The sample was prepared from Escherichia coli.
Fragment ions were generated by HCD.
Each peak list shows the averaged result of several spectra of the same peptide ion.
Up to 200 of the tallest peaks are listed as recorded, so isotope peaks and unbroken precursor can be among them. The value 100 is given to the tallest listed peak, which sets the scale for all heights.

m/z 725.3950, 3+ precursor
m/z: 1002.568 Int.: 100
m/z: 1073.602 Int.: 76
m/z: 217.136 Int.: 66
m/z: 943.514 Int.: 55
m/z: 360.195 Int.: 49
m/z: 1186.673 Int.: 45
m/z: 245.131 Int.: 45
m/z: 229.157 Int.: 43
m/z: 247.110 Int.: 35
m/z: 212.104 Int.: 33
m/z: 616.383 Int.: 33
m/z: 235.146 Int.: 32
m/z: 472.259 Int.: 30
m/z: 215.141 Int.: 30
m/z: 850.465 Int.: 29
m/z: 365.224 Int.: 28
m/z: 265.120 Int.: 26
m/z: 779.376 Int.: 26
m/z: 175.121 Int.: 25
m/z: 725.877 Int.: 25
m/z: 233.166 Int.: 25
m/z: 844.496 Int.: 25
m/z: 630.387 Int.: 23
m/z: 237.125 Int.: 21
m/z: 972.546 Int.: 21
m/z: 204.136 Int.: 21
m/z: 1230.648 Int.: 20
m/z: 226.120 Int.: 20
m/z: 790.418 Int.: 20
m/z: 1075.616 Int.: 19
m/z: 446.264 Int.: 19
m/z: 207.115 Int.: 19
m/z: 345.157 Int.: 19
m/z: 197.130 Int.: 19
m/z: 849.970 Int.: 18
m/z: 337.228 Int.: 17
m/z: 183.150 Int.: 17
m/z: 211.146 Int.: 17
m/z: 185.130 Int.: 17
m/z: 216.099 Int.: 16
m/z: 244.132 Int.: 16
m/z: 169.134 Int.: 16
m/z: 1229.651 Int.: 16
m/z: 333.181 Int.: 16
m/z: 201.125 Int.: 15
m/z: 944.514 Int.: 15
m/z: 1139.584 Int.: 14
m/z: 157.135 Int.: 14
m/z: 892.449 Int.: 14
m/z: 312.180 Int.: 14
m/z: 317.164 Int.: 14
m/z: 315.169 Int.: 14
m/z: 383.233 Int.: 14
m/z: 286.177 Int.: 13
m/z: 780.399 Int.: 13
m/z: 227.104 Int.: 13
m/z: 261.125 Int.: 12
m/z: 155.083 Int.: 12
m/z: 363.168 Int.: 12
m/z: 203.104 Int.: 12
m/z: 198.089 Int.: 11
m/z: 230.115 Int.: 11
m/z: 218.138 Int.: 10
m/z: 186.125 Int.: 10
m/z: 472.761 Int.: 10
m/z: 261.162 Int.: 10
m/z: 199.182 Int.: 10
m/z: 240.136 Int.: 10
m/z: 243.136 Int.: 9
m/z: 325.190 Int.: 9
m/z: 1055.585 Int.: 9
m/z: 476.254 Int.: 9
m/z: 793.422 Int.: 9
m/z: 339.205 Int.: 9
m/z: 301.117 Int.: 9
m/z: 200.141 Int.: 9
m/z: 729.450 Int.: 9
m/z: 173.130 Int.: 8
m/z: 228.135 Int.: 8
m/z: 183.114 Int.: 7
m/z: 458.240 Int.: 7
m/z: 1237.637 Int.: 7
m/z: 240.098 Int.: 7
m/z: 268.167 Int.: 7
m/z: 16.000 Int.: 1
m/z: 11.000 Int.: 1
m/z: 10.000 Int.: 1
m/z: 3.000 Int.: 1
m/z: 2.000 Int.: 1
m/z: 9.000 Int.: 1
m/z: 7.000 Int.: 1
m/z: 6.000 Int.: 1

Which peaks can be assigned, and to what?
y2 +GK at 204.136 | y3 +E at 333.181 | y4 +I at 446.264 | y6 +AI at 630.387 | y7 +V at 729.450 | y7^2+ at 365.224 | y10 +GGE at 972.546 | y13 +GAE at 1229.651 | y16^2+ +DKL at 793.422 | y17^2+ +I at 849.970 | b3 +GAS at 216.099 | b4 +F at 363.168 | b5 +I at 476.254 | b10 at 1002.568 | b11 +A at 1073.602 | y2-18 at 186.125 | y3-18 at 315.169 | b3-18 at 198.089 | b4-18 at 345.157 | b5-18 at 458.240 | b11-18 at 1055.585 | y17^2+ M+1 at 850.465 | y13 M+1 at 1230.648

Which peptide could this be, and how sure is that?
- GASFIIDKLGAEGGEVAIIEGK | 99%

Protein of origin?
D-allose-binding periplasmic protein (alsB, P39265), residues 144 to 165.

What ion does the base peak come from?
The ion b10 gives the peak at m/z 1002.568; it corresponds to the first 10 residues (GASFIIDKLG), charge 1+.